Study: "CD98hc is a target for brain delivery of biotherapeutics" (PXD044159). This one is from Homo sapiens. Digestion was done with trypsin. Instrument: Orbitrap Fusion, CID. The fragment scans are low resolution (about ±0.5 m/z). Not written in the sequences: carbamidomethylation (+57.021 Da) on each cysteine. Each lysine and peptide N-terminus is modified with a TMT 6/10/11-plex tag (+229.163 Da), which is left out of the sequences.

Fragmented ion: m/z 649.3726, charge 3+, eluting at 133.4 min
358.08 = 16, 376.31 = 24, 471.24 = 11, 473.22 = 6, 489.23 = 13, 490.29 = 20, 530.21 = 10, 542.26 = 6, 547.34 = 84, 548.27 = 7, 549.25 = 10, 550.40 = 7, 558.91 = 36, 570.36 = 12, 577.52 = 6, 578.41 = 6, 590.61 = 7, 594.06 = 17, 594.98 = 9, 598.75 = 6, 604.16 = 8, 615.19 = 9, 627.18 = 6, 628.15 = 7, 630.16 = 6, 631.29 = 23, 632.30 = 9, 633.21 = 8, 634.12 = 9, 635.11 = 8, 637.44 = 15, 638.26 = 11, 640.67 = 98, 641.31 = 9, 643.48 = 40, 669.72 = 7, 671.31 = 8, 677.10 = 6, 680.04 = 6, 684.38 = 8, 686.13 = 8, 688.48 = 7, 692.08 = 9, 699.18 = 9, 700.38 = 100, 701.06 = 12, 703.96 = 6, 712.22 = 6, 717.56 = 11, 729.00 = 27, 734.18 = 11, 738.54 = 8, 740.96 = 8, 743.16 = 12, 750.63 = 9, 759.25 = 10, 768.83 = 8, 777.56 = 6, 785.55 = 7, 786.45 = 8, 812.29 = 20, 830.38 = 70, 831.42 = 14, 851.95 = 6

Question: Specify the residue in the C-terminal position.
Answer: Lysine (K).

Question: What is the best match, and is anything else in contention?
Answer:
#1 GDVESIPIM[+15.9949]LVGNK 99%

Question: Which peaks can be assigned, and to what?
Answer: 376.31: y1, 490.29: y2, 547.34: y3, 548.27: y3+i, 558.91: y8(2+), 643.48: precursor-18(3+), 700.38: b11(2+), 729.00: b12(2+), 830.38: b6 or y13(2+)

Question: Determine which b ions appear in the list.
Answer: b11 and b12.

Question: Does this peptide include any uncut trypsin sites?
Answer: No missed sites.

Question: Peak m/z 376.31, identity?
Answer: At m/z 376.31 the ion is y1, which denotes the last residue (K), charge 1+.

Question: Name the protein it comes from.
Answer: GTP-binding protein Di-Ras2 (DIRAS2, Q96HU8), residues 109 to 122.